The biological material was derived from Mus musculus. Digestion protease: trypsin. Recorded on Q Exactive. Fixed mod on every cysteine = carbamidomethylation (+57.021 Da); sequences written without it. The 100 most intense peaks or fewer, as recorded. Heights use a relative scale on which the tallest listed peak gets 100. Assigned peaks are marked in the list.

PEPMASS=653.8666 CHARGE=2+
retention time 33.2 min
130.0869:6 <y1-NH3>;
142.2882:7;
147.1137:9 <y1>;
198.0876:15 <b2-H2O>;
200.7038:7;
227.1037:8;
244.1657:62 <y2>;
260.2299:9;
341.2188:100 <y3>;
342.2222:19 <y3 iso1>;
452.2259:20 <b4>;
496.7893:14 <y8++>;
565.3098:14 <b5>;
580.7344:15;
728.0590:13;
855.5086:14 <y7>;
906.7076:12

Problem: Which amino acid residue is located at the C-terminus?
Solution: K = lysine.

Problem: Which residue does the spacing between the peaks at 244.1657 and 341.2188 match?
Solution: Subtraction gives 97.0531, which matches the residue mass of proline (P) (97.0528).

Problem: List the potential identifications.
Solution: NTVHLSWKPPK (99%)

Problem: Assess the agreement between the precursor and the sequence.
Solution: Expected m/z 653.8670; deviation -0.5 ppm.